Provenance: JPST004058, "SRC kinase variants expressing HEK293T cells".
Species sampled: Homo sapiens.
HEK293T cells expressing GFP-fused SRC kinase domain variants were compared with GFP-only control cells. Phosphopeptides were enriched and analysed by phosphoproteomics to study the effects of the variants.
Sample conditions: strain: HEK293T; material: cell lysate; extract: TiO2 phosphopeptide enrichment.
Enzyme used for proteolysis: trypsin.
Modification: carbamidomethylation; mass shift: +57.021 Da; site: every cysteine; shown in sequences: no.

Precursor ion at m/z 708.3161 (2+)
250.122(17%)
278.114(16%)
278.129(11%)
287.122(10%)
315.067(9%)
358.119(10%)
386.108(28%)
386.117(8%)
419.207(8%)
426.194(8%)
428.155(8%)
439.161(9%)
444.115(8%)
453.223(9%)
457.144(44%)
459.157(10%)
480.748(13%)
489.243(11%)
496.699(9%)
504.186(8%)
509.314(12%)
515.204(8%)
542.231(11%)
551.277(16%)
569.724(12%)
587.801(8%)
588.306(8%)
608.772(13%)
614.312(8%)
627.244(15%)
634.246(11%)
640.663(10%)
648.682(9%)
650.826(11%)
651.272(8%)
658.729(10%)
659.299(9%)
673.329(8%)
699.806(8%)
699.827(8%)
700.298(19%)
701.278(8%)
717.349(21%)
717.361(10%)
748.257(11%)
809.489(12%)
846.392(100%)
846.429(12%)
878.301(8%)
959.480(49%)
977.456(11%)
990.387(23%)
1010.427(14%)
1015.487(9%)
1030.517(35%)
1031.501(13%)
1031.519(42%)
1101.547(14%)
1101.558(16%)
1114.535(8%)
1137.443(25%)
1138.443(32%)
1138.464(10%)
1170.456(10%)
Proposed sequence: Y(+79.97)AAALEEVADGAR
Certainty: 98%
PTMs: phosphorylation on Y1; Intensity explained: 42%; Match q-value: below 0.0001; Protein match: Protein DGCR6L (DGCR6L, Q9BY27); Species: Homo sapiens; Order taken from the database: Y1-A2, A9-G11, A12-R13
Assigned peaks: 489.24 (y(5)); 588.31 (y(6) +V); 717.35 (y(7) +E); 846.39 (y(8) +E); 959.48 (y(9) +L); 1030.52 (y(10) +A); 1101.56 (y(11) +A); 551.28 (y(11)++); 315.07 (b(2) +Y(+79.97)A); 386.11 (b(3) +A); 457.14 (b(4) +A); 1170.46 (b(11)); 358.12 (a(3)); 699.81 (precursor-NH3++); 1031.52 (y(10) iso1)